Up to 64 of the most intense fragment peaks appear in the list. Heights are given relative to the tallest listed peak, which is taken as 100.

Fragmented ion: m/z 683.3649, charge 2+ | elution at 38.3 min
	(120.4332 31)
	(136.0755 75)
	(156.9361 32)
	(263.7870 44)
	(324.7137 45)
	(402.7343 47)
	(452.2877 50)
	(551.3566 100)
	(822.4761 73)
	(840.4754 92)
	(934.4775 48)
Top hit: (+304.21)-FVSTTYSGVT (65%)
Measured neutral mass: 1364.715 Da
Peaks accounted for: 452.2877 = b1 | 551.3566 = b2 | 840.4754 = b5 | 822.4761 = b5-H2O | 136.0755 = Imm-Y

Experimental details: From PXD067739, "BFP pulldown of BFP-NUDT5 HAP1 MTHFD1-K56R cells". Species of origin: Homo sapiens. Experimental condition: strain: HAP1; material: cells; genotype: MTHFD1 K56R; extract: BFP pulldown. The protease used was trypsin. Mass spectrometer: Orbitrap Fusion Lumos. Fragmentation method: HCD.